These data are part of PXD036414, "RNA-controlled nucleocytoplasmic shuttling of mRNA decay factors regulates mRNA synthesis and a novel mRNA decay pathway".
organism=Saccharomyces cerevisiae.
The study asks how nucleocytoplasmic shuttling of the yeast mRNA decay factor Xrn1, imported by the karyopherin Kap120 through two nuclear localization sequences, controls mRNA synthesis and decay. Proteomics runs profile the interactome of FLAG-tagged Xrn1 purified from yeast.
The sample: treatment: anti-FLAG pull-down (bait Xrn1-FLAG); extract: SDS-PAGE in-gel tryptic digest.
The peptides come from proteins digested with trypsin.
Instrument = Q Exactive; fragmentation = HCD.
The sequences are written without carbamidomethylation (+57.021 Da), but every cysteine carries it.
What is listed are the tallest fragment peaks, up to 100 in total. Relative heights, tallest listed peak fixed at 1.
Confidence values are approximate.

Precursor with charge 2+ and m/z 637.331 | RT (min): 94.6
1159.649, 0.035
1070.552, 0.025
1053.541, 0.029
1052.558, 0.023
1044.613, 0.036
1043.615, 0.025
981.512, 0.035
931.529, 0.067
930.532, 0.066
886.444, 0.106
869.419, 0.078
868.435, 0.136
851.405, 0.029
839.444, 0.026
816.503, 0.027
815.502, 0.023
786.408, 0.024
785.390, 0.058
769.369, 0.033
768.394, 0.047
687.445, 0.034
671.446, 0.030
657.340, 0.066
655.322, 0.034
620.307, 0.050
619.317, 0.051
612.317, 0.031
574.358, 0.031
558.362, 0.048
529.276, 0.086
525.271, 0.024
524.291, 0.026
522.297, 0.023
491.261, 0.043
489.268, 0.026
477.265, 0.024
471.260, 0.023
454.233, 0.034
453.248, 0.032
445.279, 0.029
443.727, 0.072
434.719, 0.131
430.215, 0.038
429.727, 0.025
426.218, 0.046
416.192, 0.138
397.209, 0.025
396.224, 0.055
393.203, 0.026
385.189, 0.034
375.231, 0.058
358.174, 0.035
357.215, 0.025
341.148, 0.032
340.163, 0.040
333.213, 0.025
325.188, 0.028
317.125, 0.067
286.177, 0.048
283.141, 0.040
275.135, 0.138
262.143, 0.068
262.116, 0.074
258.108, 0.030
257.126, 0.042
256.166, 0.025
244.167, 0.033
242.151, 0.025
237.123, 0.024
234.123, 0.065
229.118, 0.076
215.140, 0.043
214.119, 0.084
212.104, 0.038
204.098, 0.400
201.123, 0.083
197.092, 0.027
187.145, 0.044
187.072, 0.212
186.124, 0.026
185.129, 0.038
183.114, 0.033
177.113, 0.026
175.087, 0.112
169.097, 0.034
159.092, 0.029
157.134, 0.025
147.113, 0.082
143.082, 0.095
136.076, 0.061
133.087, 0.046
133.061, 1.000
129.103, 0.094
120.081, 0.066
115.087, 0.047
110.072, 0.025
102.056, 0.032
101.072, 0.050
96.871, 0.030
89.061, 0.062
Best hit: (ac)-MNKIQQINDK
Estimated confidence: high, 90%
Other possibilities: -
Elemental formula: C53H92N16O18S
Intensity explained: 12%
Cleavages seen: 6 of 9
Protein: U2 snRNP component IST3 (IST3, P40565)
Location: 1-10
Peak annotations: {"101.07": "imm(Q)", "129.10": "y1-H2O", "147.11": "y1", "262.14": "y2", "358.17": "y3-H2O", "393.20": "b6++", "416.19": "b3", "471.26": "y4-H2O", "489.27": "y4", "529.28": "b4", "657.34": "b5", "785.39": "b6"}